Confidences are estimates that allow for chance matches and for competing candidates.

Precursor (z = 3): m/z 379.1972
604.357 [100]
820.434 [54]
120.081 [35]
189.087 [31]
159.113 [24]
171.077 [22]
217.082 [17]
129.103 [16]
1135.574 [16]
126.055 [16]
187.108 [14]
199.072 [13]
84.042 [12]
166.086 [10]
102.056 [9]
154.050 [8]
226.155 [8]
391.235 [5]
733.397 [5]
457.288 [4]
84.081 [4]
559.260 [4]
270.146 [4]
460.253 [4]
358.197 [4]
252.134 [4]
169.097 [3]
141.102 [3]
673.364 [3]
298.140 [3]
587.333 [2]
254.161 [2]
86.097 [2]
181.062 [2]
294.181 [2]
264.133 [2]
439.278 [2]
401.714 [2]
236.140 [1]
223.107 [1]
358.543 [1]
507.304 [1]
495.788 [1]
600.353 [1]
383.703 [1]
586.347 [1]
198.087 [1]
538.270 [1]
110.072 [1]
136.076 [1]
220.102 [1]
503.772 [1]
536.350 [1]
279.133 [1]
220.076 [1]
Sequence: ESVSEPRKGF (prob. 99%)
Theoretical neutral mass: 1134.5669 Da
Error: +2.5 ppm
Matched intensity: 73%
From protein: Zinc transporter ZIP6 (SLC39A6, Q13433)
Observed mass: 1134.570 Da
Residues the ladder does not order: R7-K8
Identified fragments: y(5) 604.357; y(7) 820.434; immonium F 120.081; a(2) 189.087; int. SV-CO 159.113; b(2) 217.082; p 1135.574; int. SV 187.108; b(2)-H2O 199.072; y(1) 166.086; a(1) 102.056; y(6) 733.397; immonium K-NH3 84.081; y(8)++ 460.253; y(6)-H2O++ 358.197; int. SV-H2O 169.097; b(3)-H2O 298.140; y(5)-NH3 587.333; int. PR 254.161; int. PRKG 439.278; y(7)-H2O++ 401.714; y(2) 223.107; y(4) 507.304; y(9)++ 503.772

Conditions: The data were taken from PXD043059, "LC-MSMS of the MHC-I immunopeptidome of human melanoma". The sample originates from Homo sapiens. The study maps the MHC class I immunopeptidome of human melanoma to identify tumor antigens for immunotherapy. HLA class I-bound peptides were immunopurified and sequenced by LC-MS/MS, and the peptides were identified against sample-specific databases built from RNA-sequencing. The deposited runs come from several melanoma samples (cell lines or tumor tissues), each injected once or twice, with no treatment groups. Recorded for this sample: extract: MHC class I immunoprecipitated peptides. Prep note: protease digestion skipped. The experiment used orbitrap as its mass spectrometer.